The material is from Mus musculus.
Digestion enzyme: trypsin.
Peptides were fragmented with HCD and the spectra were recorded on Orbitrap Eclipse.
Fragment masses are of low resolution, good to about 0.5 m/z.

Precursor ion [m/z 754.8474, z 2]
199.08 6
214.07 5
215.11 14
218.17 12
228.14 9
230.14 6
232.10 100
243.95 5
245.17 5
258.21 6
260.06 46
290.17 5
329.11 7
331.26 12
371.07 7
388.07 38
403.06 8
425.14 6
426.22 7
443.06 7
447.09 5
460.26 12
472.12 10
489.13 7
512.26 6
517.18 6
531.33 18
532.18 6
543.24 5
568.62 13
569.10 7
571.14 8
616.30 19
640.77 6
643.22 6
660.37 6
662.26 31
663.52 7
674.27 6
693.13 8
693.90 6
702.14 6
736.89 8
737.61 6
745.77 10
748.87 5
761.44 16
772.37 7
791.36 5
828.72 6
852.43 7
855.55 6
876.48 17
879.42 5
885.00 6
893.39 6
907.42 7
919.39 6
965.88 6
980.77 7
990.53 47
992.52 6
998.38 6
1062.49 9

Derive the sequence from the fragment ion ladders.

The precursor ion (m/z 754.8474, charge 2+) has a neutral mass of 1507.680 Da.

We read the y series from the C-terminus, starting from water plus a proton (19.018):
y2 218.17: +199.15 = a gap that fits A + K/Q (order open)
y3 331.26: +113.09 = L/I
y4 460.26: +129.00 = E
y5 531.33: +71.07 = A
y6 662.26: +130.93 = M
y7 761.44: +99.18 = V
y8 876.48: +115.04 = D
y9 990.53: +114.05 = N
The whole peptide (MH+) lies 518.16 above the last y ion, matching an open gap

The b series goes from the N-terminus, and its starting value is a proton (1.007):
b2 260.06: +259.05 = a gap that fits C(+57.02) + V, or K/Q + M (order open)
b3 388.07: +128.01 = K/Q

Between the cleavages of b 388.07 and y 990.53, by the precursor mass: 131.09 = M

Sequence with mass gaps: {259.05}(K/Q)MNDVMAEL{199.15}. Leu and Ile weigh the same, so both are written L.

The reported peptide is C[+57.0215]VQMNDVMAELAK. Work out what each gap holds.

259.05 Da is C[+57.0215]V, whose residues add up to 259.099.
199.15 Da is AK, whose residues add up to 199.132.
Whole peptide: calculated 1507.683 Da, measured 1507.680.

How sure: almost certain
Assignments: 232.10 [a_2+], 990.53 [y_9+], 260.06 [b_2+], 388.07 [b_3+], 662.26 [y_6+], 616.30 [b_5-NH3+ or y_11-H2O++], 531.33 [y_5+], 876.48 [y_8+], 761.44 [y_7+], 331.26 [y_3+], 218.17 [y_2+], 460.26 [y_4+], 745.77 [prec-H2O++], 371.07 [b_3-NH3+], 532.18 [y_5+ isotope]